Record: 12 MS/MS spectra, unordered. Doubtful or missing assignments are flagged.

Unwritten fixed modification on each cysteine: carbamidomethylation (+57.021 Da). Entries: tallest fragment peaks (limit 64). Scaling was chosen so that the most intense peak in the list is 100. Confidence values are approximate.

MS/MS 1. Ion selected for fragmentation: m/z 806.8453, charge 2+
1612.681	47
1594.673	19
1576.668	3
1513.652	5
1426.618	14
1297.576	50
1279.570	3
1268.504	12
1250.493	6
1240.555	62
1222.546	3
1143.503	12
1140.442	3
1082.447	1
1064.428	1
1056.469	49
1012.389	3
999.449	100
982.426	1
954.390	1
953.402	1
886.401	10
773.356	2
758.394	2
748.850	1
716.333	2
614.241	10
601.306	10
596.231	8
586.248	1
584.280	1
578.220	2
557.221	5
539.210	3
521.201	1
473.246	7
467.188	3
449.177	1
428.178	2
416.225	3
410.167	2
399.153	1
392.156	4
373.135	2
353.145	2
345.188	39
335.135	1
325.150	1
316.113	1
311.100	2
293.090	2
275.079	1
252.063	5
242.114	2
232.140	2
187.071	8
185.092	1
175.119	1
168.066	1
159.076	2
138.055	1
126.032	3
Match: GEEGPSGP(+15.99)P(+15.99)GDQGAP(+15.99)GR
Match probability: 90%
Fragment matches:
m/z 159.076: a2
m/z 175.119: y1
m/z 185.092: internal PS
m/z 187.071: b2
m/z 232.140: y2
m/z 242.114: internal GPS
m/z 316.113: b3
m/z 345.188: y3
m/z 373.135: b4
m/z 399.153: internal P(+15.99)P(+15.99)GD
m/z 416.225: y4
m/z 473.246: y5
m/z 539.210: b6-H2O
m/z 557.221: b6
m/z 584.280: y6-NH3
m/z 586.248: a7
m/z 596.231: b7-H2O
m/z 601.306: y6
m/z 614.241: b7
m/z 716.333: y7
m/z 773.356: y8
m/z 886.401: y9
m/z 982.426: y10-NH3
m/z 999.449: y10
m/z 1012.389: b11
m/z 1056.469: y11
m/z 1140.442: b12
m/z 1143.503: y12
m/z 1222.546: y13-H2O
m/z 1240.555: y13
m/z 1250.493: b14-H2O
m/z 1268.504: b14
m/z 1279.570: y14-H2O
m/z 1297.576: y14
m/z 1426.618: y15
m/z 1612.681: prec

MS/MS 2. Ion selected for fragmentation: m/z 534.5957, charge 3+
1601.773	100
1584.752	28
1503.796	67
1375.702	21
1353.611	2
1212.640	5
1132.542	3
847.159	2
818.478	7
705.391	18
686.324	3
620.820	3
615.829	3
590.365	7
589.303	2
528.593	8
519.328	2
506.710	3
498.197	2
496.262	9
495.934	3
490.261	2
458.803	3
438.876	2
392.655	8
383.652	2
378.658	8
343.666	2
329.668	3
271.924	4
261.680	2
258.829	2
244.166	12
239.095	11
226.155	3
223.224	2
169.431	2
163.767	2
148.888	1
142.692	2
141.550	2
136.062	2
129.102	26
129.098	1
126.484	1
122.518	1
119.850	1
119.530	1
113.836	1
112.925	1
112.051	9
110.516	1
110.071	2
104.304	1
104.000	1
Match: KYSTS(+79.97)HLDAFKPK
Match probability: 50%
Close rivals: KYS(+79.97)TSHLDAFKPK (prob. 30%); KYST(+79.97)SHLDAFKPK (prob. 15%)
Positional isomers that this scan does not fully resolve.
Fragment matches, assuming the first:
m/z 110.071: imm H
m/z 129.102: y1-H2O
m/z 226.155: y2-H2O
m/z 244.166: y2
m/z 343.666: b6-H3PO4²⁺
m/z 383.652: b6-H2O²⁺
m/z 392.655: b6²⁺
m/z 498.197: b8-NH3²⁺
m/z 506.710: b8²⁺
m/z 519.328: y4
m/z 528.593: prec-H2O³⁺
m/z 590.365: y5
m/z 686.324: b6-H3PO4
m/z 705.391: y6
m/z 818.478: y7
m/z 1132.542: b10-H3PO4
m/z 1212.640: y11-H3PO4
m/z 1375.702: y12-H3PO4
m/z 1601.773: prec

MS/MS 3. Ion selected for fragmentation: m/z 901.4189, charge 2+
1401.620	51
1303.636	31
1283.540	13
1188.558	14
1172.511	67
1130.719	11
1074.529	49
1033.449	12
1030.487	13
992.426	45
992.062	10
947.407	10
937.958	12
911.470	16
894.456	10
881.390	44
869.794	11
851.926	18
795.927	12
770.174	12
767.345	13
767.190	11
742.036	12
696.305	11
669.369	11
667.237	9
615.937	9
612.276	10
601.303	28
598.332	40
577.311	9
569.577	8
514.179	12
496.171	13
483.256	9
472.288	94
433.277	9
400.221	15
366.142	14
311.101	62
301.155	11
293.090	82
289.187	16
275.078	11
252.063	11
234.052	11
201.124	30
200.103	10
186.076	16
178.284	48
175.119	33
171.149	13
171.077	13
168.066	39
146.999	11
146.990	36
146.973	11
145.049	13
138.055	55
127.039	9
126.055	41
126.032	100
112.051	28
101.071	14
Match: LSAQTQYQNAGS(+79.97)PSLR selected as M+1
Match probability: 98%
Fragment matches:
m/z 101.071: imm Q
m/z 175.119: y1
m/z 201.124: b2
m/z 400.221: b4
m/z 472.288: y4
m/z 483.256: b5-H2O
m/z 598.332: y6-H3PO4
m/z 669.369: y7-H3PO4
m/z 696.305: y6
m/z 767.345: y7
m/z 851.926: prec-H3PO4²⁺
m/z 881.390: y8
m/z 911.470: y9-H3PO4
m/z 992.426: y9-NH3
m/z 1074.529: y10-H3PO4
m/z 1172.511: y10
m/z 1283.540: y11-NH3
m/z 1303.636: y12-H3PO4
m/z 1401.620: y12

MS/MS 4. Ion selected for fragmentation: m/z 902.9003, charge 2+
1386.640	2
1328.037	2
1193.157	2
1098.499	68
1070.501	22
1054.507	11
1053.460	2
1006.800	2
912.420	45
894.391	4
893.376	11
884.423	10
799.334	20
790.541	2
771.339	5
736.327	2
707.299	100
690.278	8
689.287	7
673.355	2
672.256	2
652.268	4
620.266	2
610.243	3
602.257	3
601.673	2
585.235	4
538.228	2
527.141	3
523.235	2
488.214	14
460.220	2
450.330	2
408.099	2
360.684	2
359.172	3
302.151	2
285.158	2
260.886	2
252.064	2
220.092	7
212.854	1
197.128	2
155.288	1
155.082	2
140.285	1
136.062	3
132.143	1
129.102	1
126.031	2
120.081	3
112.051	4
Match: VDEHGNFLWPGFGENS
Match probability: 90%
Fragment matches:
m/z 120.081: imm F
m/z 155.082: internal PG
m/z 220.092: y2
m/z 302.151: internal PGF
m/z 359.172: internal PGFG
m/z 488.214: internal PGFGE
m/z 538.228: b5
m/z 602.257: internal PGFGEN
m/z 610.243: y6
m/z 652.268: b6
m/z 689.287: y7-H2O
m/z 690.278: y7-NH3
m/z 707.299: y7
m/z 771.339: a7
m/z 799.334: b7
m/z 884.423: a8
m/z 893.376: y8
m/z 894.391: prec-NH3²⁺
m/z 912.420: b8
m/z 1070.501: a9
m/z 1098.499: b9

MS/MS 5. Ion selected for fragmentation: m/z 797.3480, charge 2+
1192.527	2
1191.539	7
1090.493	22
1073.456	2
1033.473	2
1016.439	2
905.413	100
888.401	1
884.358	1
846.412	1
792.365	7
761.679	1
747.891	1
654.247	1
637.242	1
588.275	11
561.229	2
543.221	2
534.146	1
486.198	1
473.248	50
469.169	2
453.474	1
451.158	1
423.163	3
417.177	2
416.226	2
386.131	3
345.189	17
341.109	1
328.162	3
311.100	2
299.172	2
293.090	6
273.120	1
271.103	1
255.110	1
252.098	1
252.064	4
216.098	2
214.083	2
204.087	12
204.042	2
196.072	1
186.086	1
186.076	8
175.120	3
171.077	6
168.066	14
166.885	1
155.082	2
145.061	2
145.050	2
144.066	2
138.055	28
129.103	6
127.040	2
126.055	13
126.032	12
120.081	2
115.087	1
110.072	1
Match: GSSGNTGQP(+15.99)GFDGAP(+15.99)GR
Match probability: 75%
Close rivals: none of these (prob. 25%)
Fragment matches:
m/z 120.081: imm F
m/z 145.061: b2
m/z 171.077: internal P(+15.99)G
m/z 175.120: y1
m/z 186.086: internal GQ
m/z 214.083: b3-H2O
m/z 216.098: internal NT
m/z 255.110: internal GNT-H2O
m/z 271.103: b4-H2O
m/z 273.120: internal GNT
m/z 328.162: y3-NH3
m/z 345.189: y3
m/z 386.131: b5-NH3
m/z 416.226: y4
m/z 473.248: y5
m/z 486.198: b6-H2O
m/z 543.221: b7-H2O
m/z 561.229: b7
m/z 588.275: y6
m/z 792.365: y8
m/z 905.413: y9
m/z 1016.439: y10-NH3
m/z 1033.473: y10
m/z 1090.493: y11
m/z 1191.539: y12

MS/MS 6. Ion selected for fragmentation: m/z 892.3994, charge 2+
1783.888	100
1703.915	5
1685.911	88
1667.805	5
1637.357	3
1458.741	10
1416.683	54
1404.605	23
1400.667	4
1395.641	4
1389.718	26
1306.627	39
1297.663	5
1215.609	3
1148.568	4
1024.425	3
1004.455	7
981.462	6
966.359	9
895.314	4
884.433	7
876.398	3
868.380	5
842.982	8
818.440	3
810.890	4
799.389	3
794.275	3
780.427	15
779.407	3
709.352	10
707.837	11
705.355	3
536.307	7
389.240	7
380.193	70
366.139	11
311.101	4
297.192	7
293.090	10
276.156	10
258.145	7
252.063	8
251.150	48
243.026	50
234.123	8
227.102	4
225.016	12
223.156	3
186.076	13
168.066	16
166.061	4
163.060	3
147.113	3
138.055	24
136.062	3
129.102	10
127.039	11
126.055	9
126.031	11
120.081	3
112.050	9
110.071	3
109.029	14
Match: LHEPEVIATGDDHLS(+79.97)A
Match probability: 90%
Fragment matches:
m/z 110.071: imm H
m/z 223.156: a2
m/z 251.150: b2
m/z 380.193: b3
m/z 705.355: b6
m/z 707.837: b13²⁺
m/z 794.275: y7
m/z 818.440: b7
m/z 868.380: y9-H3PO4
m/z 895.314: y8
m/z 966.359: y9
m/z 981.462: y10-H3PO4
m/z 1306.627: y13-H3PO4
m/z 1404.605: y13

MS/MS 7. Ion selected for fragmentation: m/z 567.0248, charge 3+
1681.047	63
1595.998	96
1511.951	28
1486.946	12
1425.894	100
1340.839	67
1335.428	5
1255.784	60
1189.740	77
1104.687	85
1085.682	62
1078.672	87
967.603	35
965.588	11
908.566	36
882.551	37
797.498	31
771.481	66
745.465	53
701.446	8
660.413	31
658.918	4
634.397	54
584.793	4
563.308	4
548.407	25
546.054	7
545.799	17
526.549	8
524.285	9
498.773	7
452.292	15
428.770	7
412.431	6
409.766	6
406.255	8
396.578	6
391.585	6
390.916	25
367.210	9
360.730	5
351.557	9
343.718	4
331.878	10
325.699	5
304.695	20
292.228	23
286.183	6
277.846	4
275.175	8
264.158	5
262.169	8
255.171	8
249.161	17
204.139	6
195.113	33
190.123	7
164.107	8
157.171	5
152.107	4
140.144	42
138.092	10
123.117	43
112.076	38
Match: no peptide assigned

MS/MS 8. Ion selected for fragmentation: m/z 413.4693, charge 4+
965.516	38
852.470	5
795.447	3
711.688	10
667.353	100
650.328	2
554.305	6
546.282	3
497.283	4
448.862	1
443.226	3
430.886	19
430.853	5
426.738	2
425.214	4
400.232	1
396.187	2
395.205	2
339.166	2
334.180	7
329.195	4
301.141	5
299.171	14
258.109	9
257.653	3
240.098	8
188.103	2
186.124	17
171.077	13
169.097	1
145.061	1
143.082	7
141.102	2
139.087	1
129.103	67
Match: GKP(+15.99)GSVGSP(+15.99)GKP(+15.99)GPAGPR
Match probability: 85%
Close rivals: none of these (prob. 15%)
Fragment matches:
m/z 143.082: internal P(+15.99)G-CO
m/z 145.061: internal GS
m/z 169.097: b2-NH3
m/z 171.077: internal P(+15.99)G
m/z 186.124: b2
m/z 240.098: internal P(+15.99)GS-H2O
m/z 258.109: internal P(+15.99)GS
m/z 299.171: b3
m/z 329.195: y3
m/z 334.180: y7²⁺
m/z 339.166: b4-NH3
m/z 396.187: internal P(+15.99)GPAG
m/z 400.232: y4
m/z 425.214: b5-H2O
m/z 426.738: y9²⁺
m/z 443.226: b5
m/z 497.283: y5
m/z 546.282: y12-H2O²⁺
m/z 554.305: y6
m/z 650.328: y7-NH3
m/z 667.353: y7
m/z 795.447: y8
m/z 852.470: y9
m/z 965.516: y10

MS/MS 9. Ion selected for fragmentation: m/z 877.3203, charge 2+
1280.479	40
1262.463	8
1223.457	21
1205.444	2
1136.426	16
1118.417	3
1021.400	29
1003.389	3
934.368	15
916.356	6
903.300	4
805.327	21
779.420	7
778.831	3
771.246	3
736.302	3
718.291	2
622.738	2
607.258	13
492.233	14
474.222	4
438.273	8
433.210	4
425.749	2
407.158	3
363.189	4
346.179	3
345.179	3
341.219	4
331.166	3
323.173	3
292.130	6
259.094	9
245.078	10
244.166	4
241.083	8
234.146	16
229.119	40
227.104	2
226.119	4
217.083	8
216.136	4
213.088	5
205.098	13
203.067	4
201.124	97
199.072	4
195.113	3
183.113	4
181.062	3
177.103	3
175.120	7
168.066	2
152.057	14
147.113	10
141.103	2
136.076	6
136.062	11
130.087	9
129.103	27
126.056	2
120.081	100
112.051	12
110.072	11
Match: DLFGSDSES(+79.97)EDEESK
Match probability: 98%
Fragment matches:
m/z 120.081: imm F
m/z 129.103: y1-H2O
m/z 130.087: y1-NH3
m/z 147.113: y1
m/z 177.103: internal FG-CO
m/z 199.072: internal SE-H2O
m/z 201.124: a2
m/z 203.067: internal SD
m/z 205.098: internal FG
m/z 216.136: y2-H2O
m/z 217.083: internal SE
m/z 229.119: b2
m/z 234.146: y2
m/z 241.083: internal EE-H2O
m/z 245.078: internal ED
m/z 259.094: internal EE
m/z 292.130: internal FGS
m/z 345.179: y3-H2O
m/z 363.189: y3
m/z 407.158: internal FGSD
m/z 433.210: b4
m/z 474.222: y4-H2O
m/z 492.233: y4
m/z 607.258: y5
m/z 718.291: y6-H2O
m/z 736.302: y6
m/z 805.327: y7-H3PO4
m/z 903.300: y7
m/z 934.368: y8-H3PO4
m/z 1021.400: y9-H3PO4
m/z 1136.426: y10-H3PO4
m/z 1223.457: y11-H3PO4
m/z 1280.479: y12-H3PO4

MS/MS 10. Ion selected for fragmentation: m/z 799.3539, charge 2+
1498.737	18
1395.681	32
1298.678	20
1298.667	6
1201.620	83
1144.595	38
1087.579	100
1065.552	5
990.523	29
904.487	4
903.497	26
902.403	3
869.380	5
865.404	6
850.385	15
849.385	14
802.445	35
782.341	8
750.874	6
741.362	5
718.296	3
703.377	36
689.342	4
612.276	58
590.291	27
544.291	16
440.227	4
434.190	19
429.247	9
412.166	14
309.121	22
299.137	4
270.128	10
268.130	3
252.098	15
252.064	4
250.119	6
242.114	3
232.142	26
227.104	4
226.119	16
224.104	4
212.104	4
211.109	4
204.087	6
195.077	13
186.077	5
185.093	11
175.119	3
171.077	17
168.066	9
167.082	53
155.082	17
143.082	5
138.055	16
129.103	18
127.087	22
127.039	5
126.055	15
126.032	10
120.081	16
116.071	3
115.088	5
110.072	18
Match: MS(+79.97)PGGPSTVIRPSSGS selected as M+1
Match probability: 90%
Fragment matches:
m/z 127.087: internal PG-CO
m/z 155.082: internal PG
m/z 167.082: internal PS-H2O
m/z 185.093: internal PS
m/z 212.104: internal PGG
m/z 224.104: internal GPS-H2O
m/z 242.114: internal GPS
m/z 299.137: internal GGPS
m/z 412.166: b5-H3PO4
m/z 434.190: y5
m/z 544.291: y11²⁺
m/z 590.291: y6
m/z 703.377: y7
m/z 802.445: y8
m/z 903.497: y9
m/z 990.523: y10
m/z 1065.552: b11-H3PO4
m/z 1087.579: y11
m/z 1144.595: y12
m/z 1201.620: y13
m/z 1298.667: y14

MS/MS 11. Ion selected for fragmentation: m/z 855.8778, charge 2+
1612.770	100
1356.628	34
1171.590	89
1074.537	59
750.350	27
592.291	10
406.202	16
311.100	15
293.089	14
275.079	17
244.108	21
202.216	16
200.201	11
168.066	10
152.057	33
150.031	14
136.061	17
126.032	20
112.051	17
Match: T(+79.97)GVN(+0.98)SPPAGVASWSGSR
Match probability: 85%
Close rivals: none of these (prob. 15%)
Fragment matches:
m/z 406.202: y4
m/z 592.291: y5
m/z 750.350: y7
m/z 1074.537: y11
m/z 1171.590: y12
m/z 1356.628: y14-NH3

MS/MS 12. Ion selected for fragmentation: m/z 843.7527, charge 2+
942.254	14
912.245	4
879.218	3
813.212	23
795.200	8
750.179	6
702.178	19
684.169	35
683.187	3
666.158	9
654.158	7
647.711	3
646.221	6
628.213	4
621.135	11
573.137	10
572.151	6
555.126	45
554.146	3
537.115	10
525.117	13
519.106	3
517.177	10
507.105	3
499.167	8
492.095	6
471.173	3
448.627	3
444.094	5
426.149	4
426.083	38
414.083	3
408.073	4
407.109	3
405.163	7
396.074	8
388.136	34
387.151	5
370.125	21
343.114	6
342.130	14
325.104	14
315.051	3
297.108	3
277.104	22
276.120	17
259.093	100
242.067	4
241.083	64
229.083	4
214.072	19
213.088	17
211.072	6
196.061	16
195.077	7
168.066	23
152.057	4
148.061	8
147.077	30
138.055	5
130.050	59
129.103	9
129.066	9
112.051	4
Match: EEEEEES(+79.97)SEEEDH
Match probability: 65%
Close rivals: EEEEEESS(+79.97)EEEDH (prob. 25%)
Positional isomers that this scan does not fully resolve.
Fragment matches, assuming the first:
m/z 241.083: b2-H2O
m/z 259.093: b2
m/z 370.125: b3-H2O
m/z 388.136: b3
m/z 499.167: b4-H2O
m/z 517.177: b4
m/z 628.213: b5-H2O
m/z 646.221: b5
m/z 912.245: y7
m/z 942.254: b7

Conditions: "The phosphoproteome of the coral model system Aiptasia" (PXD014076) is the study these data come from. The sample originates from Exaiptasia diaphana. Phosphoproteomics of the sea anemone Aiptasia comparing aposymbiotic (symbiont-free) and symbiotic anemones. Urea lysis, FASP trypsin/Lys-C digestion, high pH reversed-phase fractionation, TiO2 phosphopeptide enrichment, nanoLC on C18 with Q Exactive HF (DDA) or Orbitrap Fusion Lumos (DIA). Proteolytic enzyme: trypsin. Peaks come from MaxQuant's processed lists, in which most multiply charged fragments are given as 1+.